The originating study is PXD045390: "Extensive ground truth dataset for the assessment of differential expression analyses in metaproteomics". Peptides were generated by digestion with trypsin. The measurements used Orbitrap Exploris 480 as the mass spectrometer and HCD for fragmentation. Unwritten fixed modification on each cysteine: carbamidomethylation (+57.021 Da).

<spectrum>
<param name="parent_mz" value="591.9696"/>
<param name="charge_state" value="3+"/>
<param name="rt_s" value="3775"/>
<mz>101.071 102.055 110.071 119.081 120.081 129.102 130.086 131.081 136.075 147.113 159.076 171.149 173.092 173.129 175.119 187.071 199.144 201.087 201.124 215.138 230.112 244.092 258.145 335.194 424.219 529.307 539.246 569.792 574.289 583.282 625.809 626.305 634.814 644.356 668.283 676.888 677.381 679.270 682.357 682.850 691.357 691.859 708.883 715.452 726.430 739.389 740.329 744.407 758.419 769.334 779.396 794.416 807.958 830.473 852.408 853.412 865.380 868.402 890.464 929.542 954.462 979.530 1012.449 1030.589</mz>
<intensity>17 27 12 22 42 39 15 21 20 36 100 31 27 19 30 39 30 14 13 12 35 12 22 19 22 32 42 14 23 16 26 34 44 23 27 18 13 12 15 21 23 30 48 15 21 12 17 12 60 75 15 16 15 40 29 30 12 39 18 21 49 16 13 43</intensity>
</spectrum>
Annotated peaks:
ion	m/z
y1	147.113
y7	715.452
y8	830.473
y9	929.542
y10	1030.589
y15++	794.416
b2	187.071
y1-H2O	129.102
y1-NH3	130.086
a2	159.076
imm(Q)	101.071
Call: DATNDQVTVDAANAIKK
Confidence in the match: 90%
PTMs: none
Monoisotopic mass: 1772.8905 Da
Precursor mass error: -2.0 ppm
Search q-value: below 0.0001